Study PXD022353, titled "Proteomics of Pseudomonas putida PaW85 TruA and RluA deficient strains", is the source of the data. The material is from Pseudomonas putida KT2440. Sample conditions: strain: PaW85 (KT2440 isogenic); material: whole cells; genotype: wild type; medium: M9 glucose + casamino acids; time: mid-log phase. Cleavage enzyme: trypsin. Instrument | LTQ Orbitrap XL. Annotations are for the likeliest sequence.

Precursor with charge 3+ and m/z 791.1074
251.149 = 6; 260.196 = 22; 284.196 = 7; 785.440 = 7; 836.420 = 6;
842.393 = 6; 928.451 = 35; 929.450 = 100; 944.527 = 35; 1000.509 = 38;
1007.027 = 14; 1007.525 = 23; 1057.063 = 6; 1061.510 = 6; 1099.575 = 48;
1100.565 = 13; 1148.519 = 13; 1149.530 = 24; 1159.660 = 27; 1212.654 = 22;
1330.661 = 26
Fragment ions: 260.196 is y(2) +LK, 944.527 is y(8), 1159.660 is y(10) +SK, 1000.509 is b(10), 1099.575 is b(11) +V, 1212.654 is b(12) +L, 836.420 is b(16)(2+), 1007.027 is b(19)(2+) +IVE, 785.440 is p-NH3(3+), 1007.525 is b(19)(2+) iso1
Candidate: IGRTEIEGSGVLSKEDIVEVLK
Confidence: 90%
Mods: none
Molecular formula: C103H179N27O36
Theoretical neutral mass: 2370.3006 Da
Mass error: -0.1 ppm
From protein: DNA-directed RNA polymerase subunit beta (rpoB, Q88QP2)
Residues: 414-435
Neutral mass: 2370.300 Da
Order not shown by the fragments: I1-G10, S13-K14, E15-D16, I17-E19, L21-K22